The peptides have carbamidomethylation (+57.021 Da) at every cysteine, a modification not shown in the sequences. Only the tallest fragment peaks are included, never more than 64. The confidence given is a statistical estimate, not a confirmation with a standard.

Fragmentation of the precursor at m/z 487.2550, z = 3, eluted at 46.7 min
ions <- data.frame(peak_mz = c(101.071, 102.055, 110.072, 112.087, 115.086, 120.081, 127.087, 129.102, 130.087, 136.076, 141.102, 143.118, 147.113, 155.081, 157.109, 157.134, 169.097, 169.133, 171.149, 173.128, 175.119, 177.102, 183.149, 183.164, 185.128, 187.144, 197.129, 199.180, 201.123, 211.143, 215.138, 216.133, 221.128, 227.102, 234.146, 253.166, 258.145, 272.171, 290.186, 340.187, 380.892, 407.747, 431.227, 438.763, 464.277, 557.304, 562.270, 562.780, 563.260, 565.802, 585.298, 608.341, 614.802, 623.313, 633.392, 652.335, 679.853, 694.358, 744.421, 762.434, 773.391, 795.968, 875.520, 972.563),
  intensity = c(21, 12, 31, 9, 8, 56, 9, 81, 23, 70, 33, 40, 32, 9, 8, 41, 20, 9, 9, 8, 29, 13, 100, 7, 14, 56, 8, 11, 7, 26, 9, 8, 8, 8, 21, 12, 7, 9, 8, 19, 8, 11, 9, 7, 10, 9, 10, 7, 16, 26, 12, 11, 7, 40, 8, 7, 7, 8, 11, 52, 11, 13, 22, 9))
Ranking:
#1 TLDNSDLQRLER: 90%
Formula: C59H102N20O23
Mass error: +0.3 ppm
Matched intensity: 20%
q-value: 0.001
Protein's organism: Mus musculus
Stretches of unproven order: N4-D6, L7-E11
Matched peaks: 101.071 = Q immonium; 102.055 = E immonium; 112.087 = R-NH3 immonium; 157.109 = y1-H2O; 175.119 = y1; 187.144 = a2; 197.129 = b2-H2O; 215.138 = b2; 407.747 = y6++; 565.802 = y9++; 614.802 = y10-NH3++; 623.313 = y10++; 679.853 = y11++

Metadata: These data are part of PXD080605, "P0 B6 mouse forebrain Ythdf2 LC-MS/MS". The sample under study is from Mus musculus. The sample: strain: C57BL/6; material: forebrain; time: postnatal day 0; genotype: Mettl14 conditional knockout (Nestin-Cre); treatment: Ythdf2 antibody pull-down; extract: co-immunoprecipitation, in-gel digest. The digest was prepared with trypsin. Fragmentation by HCD; spectra measured on Q Exactive Plus.